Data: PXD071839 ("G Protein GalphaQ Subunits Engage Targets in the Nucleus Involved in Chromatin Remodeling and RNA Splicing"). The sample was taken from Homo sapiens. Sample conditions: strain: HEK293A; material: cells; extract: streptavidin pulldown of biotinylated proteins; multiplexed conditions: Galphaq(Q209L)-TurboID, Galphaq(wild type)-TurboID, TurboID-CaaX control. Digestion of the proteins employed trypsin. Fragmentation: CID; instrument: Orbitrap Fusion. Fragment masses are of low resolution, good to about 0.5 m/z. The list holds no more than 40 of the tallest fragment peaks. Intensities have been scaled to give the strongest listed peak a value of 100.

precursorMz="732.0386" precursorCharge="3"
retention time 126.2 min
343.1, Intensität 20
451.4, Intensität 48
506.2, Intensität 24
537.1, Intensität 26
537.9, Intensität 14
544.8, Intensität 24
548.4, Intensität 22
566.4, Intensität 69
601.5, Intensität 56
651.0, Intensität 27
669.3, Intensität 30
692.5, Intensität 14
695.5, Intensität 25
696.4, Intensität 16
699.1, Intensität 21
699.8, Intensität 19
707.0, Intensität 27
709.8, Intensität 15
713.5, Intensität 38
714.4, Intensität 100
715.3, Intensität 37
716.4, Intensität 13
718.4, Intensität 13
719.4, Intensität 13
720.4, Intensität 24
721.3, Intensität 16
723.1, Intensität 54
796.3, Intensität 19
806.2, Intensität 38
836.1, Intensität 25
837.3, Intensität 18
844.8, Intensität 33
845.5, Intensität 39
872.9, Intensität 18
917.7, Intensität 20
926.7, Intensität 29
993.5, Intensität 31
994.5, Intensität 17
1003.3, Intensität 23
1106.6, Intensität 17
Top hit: DQVYPQYVIEYTEDK(tmtpro) (99%)
Modified residues: a TMTpro tag on K15; Error: +6.3 ppm; Explained intensity: 60%; Bond coverage: 9 of 14; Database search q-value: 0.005; From protein: Zinc finger CCCH-type antiviral protein 1 (ZC3HAV1, Q7Z2W4); Location: 883-897; Order not shown by the fragments: D1-V3, P5-Y7, E10-Y11
What each peak is:
343.1: b3
451.4: y1
506.2: b4
544.8: y6^2 or b9-18^2
548.4: y2-18
566.4: y2
601.5: y7^2
651.0: y8^2
695.5: y3
699.8: b11^2
714.4: b6-17
715.3: b6-17+i
796.3: y10^2 or y4
836.1: y11-18^2
844.8: y11^2
872.9: b14^2
917.7: y12-18^2
926.7: y12^2
993.5: b8
994.5: b8+i
1106.6: b9